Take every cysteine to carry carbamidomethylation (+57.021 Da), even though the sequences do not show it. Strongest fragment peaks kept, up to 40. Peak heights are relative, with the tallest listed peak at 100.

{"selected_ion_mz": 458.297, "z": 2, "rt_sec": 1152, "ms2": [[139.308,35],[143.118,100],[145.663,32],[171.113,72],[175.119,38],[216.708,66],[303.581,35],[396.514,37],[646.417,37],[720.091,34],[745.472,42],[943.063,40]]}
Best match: AVVTTALIK
Estimated probability: 90%
PTMs: none | Molecular formula: C42H78N10O12 | Calculated monoisotopic mass: 914.5801 Da | Matched intensity: 44% | Cleavages seen: 2 of 8 | Taxon: Anncaliia algerae | Observed mass: 914.579 Da | Residues the ladder does not order: A1-V2, T4-K9
Marked peaks: 143.118 [a2] | 171.113 [b2] | 646.417 [y6] | 745.472 [y7]

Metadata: The sample comes from Anncaliia algerae. Conditions of this sample: material: purified polar tubes from germinated spores; extract: sequential extract: 2.5% SDS, then 2.5% SDS with 100 mM DTT. The proteins were cleaved with trypsin. Which instrument and fragmentation? Q Exactive HF and HCD.